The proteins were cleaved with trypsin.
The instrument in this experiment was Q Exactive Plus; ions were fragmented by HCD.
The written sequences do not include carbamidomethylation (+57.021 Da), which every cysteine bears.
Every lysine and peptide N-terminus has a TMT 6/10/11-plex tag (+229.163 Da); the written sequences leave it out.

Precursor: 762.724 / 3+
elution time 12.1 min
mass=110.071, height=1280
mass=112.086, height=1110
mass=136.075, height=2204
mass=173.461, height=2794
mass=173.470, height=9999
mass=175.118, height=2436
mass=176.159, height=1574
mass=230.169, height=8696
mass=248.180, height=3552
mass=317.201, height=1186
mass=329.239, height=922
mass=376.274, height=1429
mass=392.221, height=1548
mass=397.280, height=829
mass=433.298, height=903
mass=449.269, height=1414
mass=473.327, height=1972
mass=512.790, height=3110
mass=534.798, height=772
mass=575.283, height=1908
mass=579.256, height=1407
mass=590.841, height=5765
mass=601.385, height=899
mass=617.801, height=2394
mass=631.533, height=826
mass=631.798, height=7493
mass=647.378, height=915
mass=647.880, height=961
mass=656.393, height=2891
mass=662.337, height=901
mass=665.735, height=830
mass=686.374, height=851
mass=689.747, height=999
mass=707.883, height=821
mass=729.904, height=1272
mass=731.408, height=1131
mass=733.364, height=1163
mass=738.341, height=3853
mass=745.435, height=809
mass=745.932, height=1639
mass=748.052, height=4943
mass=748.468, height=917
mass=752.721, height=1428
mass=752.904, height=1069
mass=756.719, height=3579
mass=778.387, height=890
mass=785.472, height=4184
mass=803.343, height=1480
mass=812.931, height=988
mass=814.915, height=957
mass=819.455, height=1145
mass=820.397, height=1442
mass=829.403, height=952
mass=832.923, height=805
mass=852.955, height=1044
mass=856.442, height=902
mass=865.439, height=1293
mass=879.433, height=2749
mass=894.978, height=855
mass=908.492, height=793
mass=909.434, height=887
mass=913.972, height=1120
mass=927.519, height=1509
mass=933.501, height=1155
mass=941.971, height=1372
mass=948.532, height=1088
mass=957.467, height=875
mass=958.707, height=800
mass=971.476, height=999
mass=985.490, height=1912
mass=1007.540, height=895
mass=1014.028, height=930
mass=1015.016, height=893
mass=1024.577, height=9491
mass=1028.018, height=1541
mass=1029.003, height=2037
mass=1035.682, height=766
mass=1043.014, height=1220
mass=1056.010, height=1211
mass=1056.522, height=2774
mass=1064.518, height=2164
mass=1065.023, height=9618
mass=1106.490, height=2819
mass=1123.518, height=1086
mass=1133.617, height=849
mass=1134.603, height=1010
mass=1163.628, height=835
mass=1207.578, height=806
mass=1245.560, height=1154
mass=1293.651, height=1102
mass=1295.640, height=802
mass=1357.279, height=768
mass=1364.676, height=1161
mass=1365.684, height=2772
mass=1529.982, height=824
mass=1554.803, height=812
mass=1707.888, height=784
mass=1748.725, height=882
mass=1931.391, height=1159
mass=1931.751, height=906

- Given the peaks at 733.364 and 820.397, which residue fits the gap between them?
  Gap: 87.033 | Match: serine (S) | Residue mass: 87.032

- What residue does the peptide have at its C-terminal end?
  Arginine, written R.

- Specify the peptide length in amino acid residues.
  21 residues long.

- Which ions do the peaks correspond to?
  175.118: y1 +R
731.408: y7
927.519: y9 +PV
1024.577: y10 +P
512.790: y10^2+
590.841: y11^2+ +R
812.931: y16^2+
856.442: y17^2+ +S
941.971: y19^2+ +GN
985.490: y20^2+ +S
317.201: b1 +S
662.337: b5
733.364: b6 +A
820.397: b7 +S
1106.490: b10 +GND
631.798: b11^2+ +R
778.387: b14^2+ +PPV
879.433: b16^2+ +TT
971.476: b18^2+ +PS
1028.018: b19^2+ +L
1056.522: b20^2+ +G
1007.540: y10-NH3
1245.560: b11-NH3
756.719: prec-H2O^3+
112.086: Imm-R-NH3
230.169: intact tag

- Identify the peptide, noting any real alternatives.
  1. SSGNSASGNDRPPVTTPSLGR | high, 99%

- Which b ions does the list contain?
  b1, b5, b6, b7, b10, b11, b14, b16, b18, b19 and b20.

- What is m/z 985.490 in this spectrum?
  For m/z 985.490, the assignment is y20^2+: the last 20 residues (SGNSASGNDRPPVTTPSLGR), charge 2+.

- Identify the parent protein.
  Formin GTPase-binding domain-containing protein (CTHT_0040750, G0SA24, Chaetomium thermophilum), residues 284 to 304.